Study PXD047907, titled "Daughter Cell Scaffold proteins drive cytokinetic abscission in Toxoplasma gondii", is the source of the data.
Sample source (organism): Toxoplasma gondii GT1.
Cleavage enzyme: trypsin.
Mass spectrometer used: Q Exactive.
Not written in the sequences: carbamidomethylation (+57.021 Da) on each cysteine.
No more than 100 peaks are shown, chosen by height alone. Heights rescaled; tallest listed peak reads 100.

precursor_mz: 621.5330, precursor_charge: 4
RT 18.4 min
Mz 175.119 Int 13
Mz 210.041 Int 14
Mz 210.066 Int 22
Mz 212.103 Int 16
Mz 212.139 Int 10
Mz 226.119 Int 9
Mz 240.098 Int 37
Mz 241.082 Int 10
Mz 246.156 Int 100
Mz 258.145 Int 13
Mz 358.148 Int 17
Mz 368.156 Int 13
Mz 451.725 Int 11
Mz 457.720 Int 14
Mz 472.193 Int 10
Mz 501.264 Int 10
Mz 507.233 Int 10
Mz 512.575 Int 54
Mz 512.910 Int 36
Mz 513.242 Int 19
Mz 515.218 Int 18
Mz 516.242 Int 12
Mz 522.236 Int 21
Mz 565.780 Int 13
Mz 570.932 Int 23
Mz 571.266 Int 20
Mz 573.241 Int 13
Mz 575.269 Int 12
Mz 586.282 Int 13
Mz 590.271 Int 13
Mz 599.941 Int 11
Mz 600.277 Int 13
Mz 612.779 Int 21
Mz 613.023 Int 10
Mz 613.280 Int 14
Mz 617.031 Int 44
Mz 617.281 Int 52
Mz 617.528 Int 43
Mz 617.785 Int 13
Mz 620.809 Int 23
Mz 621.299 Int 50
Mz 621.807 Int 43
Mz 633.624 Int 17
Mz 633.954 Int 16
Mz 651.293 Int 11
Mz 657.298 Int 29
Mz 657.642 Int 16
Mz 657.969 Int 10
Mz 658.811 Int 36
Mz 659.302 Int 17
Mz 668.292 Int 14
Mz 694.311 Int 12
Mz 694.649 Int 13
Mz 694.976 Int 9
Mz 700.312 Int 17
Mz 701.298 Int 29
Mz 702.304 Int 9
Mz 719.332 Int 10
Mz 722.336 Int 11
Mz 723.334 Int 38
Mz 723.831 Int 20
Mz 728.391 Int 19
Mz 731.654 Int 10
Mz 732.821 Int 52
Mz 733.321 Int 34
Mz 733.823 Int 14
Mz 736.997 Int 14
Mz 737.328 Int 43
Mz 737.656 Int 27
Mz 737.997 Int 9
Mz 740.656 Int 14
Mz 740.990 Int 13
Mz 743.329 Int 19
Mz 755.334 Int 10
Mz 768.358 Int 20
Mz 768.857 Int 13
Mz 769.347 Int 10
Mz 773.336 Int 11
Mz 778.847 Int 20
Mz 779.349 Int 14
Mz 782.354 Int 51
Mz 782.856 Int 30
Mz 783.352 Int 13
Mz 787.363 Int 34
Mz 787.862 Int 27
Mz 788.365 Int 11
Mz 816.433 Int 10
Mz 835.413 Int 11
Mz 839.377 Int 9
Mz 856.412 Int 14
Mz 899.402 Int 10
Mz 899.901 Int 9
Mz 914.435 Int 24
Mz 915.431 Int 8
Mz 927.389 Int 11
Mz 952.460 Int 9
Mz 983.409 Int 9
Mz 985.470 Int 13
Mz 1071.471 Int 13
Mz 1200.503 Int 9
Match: QQQEATSHQEGEVENGVDRDAR
Certainty: confident
Elemental formula: C97H155N35O42
Explained intensity: 39%
Observed mass: 2482.103 Da
Fragment matches: y2 = 246.16; parent-NH3++++ = 617.28; parent-H2O++++ = 617.03; parent-NH3++++ 13C = 617.53; y13++ = 723.33; b2-NH3 = 240.10; y12++ = 658.81; y14++ = 787.36; y18+++ = 657.30; y14++ 13C = 787.86; y15+++ = 570.93; y13++ 13C = 723.83; y15+++ 13C = 571.27; y14-NH3++ = 778.85; y17+++ = 633.62; y19+++ = 700.31; y17+++ 13C = 633.95; y14-NH3++ 13C = 779.35; b6-H2O = 668.29; y1 = 175.12; y10++ = 565.78; y16+++ 13C = 600.28; b3-NH3 = 368.16; parent-NH3++++ 13C2 = 617.79; y9++ = 516.24; y8++ = 451.73; y16+++ = 599.94; b7 = 773.34; y14++ 13C2 = 788.37; b7-H2O = 755.33; y9-H2O++ = 507.23; y16++ = 899.40; y16++ 13C = 899.90